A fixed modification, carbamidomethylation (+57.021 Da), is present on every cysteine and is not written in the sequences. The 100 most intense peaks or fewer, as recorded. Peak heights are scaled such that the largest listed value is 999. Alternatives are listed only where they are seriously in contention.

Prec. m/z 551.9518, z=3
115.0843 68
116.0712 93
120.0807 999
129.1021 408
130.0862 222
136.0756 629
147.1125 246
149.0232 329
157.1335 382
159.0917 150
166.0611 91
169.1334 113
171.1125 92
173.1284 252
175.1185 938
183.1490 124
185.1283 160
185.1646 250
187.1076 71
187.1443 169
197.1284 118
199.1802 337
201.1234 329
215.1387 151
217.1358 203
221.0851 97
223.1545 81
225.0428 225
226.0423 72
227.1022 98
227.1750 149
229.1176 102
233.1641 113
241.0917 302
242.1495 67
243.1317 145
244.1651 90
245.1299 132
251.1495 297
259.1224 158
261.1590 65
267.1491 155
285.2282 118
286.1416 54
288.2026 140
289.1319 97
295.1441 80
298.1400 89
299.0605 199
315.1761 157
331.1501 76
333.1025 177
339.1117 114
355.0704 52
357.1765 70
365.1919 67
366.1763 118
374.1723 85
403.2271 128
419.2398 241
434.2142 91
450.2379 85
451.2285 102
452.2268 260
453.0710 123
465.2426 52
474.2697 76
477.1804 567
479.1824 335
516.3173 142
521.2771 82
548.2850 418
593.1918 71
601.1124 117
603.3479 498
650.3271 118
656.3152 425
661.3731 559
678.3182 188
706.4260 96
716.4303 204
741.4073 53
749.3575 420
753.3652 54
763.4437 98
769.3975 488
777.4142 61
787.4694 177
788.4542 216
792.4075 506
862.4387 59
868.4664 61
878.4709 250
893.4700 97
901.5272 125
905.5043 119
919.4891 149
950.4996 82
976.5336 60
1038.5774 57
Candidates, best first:
* IHSNPEAIMLELMR (confident)
Mods: none | Monoisotopic mass: 1652.8378 Da | Cleavages seen: 9 of 13 | Species: Schistosoma mansoni | Precursor neutral mass: 1652.834 Da
Ions assigned: 175.1185 is y1, 223.1545 is a2, 251.1495 is b2, 289.1319 is y2-NH3, 298.1400 is PEA internal, 331.1501 is b6-NH3++, 366.1763 is b7-H2O++, 374.1723 is MLE internal, 419.2398 is y3, 434.2142 is b4-H2O, 452.2268 is b4, 548.2850 is y4, 650.3271 is y11-NH3++, 661.3731 is y5, 678.3182 is b6, 749.3575 is b7, 792.4075 is y6, 862.4387 is b8, 905.5043 is y7, 976.5336 is y8

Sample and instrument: The sample is from Schistosoma mansoni. The protease here was trypsin.